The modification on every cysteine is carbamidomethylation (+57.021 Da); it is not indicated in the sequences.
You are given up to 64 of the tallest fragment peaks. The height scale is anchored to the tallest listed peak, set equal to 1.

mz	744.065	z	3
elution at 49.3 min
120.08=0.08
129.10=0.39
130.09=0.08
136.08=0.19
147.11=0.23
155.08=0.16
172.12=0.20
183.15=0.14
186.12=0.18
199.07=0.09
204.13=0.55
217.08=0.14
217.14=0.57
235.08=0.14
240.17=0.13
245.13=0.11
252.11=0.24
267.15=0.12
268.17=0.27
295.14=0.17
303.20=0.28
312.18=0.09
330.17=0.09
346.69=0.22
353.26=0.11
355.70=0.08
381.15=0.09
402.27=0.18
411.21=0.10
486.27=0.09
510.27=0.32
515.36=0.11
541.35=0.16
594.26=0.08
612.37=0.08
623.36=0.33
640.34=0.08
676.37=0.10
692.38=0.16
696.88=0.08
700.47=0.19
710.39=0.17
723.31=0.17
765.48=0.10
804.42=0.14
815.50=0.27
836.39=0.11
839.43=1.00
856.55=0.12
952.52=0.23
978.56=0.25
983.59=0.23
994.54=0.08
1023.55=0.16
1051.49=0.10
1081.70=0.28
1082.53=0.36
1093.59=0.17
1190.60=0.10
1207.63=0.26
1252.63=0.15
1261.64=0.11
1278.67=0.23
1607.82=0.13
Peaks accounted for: -
Possible sequences: no confident match
Precursor neutral mass: 2229.173 Da

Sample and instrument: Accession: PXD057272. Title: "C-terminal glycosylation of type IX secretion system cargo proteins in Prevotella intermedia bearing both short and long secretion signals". The biological source of the sample is Prevotella intermedia ATCC 25611 = DSM 20706. Experimental condition: strain: ATCC 25611; medium: brain-heart infusion and tryptic soy broth with hemin, vitamin K and cysteine; time: 24 h growth. The proteins underwent trypsin digestion. Instrument for these spectra: Orbitrap Fusion Lumos.